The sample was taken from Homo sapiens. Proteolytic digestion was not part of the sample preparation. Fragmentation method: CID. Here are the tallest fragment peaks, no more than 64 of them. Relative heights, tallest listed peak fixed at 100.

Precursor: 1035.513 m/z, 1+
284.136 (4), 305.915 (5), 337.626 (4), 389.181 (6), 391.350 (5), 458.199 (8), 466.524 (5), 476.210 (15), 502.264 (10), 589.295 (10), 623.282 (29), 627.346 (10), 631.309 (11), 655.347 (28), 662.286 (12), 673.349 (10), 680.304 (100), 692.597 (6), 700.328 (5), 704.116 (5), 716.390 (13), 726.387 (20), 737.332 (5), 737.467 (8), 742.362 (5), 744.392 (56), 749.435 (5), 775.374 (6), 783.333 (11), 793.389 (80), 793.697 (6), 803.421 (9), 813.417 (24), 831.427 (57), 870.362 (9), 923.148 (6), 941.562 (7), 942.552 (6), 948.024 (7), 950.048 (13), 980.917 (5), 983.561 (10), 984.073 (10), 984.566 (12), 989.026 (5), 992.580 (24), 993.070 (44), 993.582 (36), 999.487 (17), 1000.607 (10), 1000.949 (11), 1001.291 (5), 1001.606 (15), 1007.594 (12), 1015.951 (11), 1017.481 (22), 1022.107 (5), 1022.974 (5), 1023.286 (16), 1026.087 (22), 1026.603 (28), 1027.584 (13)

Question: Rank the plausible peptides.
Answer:
1) EIIGPYASW [99%]

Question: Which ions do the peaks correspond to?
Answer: 389.181 int. GPYA; 623.282 y5; 655.347 b6-H2O; 673.349 b6; 680.304 y6; 726.387 b7-H2O; 744.392 b7; 775.374 y7-H2O; 793.389 y7; 813.417 b8-H2O; 831.427 b8

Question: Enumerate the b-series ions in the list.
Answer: b6, b7 and b8.

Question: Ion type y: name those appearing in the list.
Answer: y5, y6 and y7.

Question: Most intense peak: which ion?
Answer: Peak at m/z 680.304, assigned y6: the last 6 residues (GPYASW), charge 1+.